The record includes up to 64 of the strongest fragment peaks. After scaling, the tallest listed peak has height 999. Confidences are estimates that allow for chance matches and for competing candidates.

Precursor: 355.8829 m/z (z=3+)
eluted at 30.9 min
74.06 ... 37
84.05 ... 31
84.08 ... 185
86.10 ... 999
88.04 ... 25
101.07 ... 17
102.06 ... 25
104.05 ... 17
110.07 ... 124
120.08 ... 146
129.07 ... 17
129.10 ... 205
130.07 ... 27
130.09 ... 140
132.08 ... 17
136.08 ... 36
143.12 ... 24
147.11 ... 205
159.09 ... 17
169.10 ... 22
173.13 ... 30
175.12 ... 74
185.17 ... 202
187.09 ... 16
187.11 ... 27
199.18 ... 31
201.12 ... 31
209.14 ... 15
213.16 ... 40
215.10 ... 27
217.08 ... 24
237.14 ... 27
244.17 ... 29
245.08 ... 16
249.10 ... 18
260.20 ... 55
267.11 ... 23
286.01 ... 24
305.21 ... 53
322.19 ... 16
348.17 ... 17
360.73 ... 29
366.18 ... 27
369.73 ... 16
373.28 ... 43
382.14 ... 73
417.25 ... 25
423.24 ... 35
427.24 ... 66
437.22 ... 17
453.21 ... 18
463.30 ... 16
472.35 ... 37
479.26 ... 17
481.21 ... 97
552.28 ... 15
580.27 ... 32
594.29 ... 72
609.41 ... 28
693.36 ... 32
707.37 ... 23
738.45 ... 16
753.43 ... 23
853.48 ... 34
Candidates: {"LVDEHVLIK": "99%"}
Modifications: none; Precursor error: +3.6 ppm; Backbone bonds with an ion: 7 of 8; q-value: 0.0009; Neutral mass: 1064.627 Da; Order not shown by the fragments: L1-V2
Peaks accounted for:
74.06 ... 37 (y1^2+)
84.05 ... 31 (immonium E-H2O)
84.08 ... 185 (immonium K-NH3)
86.10 ... 999 (immonium L/I)
88.04 ... 25 (immonium D)
101.07 ... 17 (?)
102.06 ... 25 (immonium E)
104.05 ... 17 (?)
110.07 ... 124 (immonium H)
120.08 ... 146 (?)
129.07 ... 17 (?)
129.10 ... 205 (y1-H2O)
130.07 ... 27 (?)
130.09 ... 140 (y1-NH3)
132.08 ... 17 (?)
136.08 ... 36 (?)
143.12 ... 24 (?)
147.11 ... 205 (y1)
159.09 ... 17 (?)
169.10 ... 22 (?)
173.13 ... 30 (?)
175.12 ... 74 (?)
185.17 ... 202 (a2)
187.09 ... 16 (?)
187.11 ... 27 (internal-VD-CO)
199.18 ... 31 (?)
201.12 ... 31 (?)
209.14 ... 15 (internal-HV-CO)
213.16 ... 40 (b2)
215.10 ... 27 (internal-VD)
217.08 ... 24 (internal-DE-CO)
237.14 ... 27 (internal-HV)
244.17 ... 29 (?)
245.08 ... 16 (internal-DE)
249.10 ... 18 (internal-EH-H2O)
260.20 ... 55 (y2)
267.11 ... 23 (internal-EH)
286.01 ... 24 (?)
305.21 ... 53 (y5^2+)
322.19 ... 16 (?)
348.17 ... 17 (internal-EHV-H2O)
360.73 ... 29 (y6-H2O^2+)
366.18 ... 27 (internal-EHV)
369.73 ... 16 (y6^2+)
373.28 ... 43 (y3)
382.14 ... 73 (internal-DEH)
417.25 ... 25 (?)
423.24 ... 35 (?)
427.24 ... 66 (y7^2+)
437.22 ... 17 (?)
453.21 ... 18 (?)
463.30 ... 16 (internal-HVLI)
472.35 ... 37 (y4)
479.26 ... 17 (internal-EHVL)
481.21 ... 97 (internal-VDEH)
552.28 ... 15 (?)
580.27 ... 32 (?)
594.29 ... 72 (b5)
609.41 ... 28 (y5)
693.36 ... 32 (b6)
707.37 ... 23 (?)
738.45 ... 16 (y6)
753.43 ... 23 (?)
853.48 ... 34 (y7)

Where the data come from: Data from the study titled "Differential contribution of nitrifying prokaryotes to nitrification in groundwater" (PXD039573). Cleavage enzyme: trypsin. Tandem mass spectra were obtained on Q Exactive HF by means of HCD fragmentation.